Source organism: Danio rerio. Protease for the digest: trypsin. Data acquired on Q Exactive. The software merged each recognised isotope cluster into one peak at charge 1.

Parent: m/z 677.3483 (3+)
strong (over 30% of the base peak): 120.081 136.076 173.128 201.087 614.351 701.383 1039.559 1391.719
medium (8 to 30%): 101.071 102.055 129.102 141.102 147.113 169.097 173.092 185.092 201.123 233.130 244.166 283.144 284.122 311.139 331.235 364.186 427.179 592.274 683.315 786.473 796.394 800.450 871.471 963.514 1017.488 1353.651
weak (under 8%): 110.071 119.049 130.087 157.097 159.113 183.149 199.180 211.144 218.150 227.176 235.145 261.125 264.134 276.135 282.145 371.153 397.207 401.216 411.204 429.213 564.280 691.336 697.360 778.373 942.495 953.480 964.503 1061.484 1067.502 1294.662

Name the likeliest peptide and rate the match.
1. SIYFQPPSFYVSPADLAK (near certain)

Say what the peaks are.
  101.071 immonium Q
  120.081 immonium F
  129.102 y1-H2O
  130.087 y1-NH3
  136.076 immonium Y
  141.102 int. PA-CO
  147.113 y1
  157.097 int. PS-CO
  169.097 int. PA
  173.128 a2
  185.092 int. PS
  201.123 b2
  218.150 y2
  264.134 int. PPS-H2O
  276.135 int. FQ
  282.145 int. PPS
  283.144 int. YF-CO
  284.122 int. PAD
  311.139 int. YF
  331.235 y3
  364.186 b3
  371.153 int. SPAD
  397.207 int. PADL
  429.213 int. PPSF
  592.274 int. PPSFY
  614.351 y6
  701.383 y7
  800.450 y8
  963.514 y9
  1294.662 y12
  1391.719 y13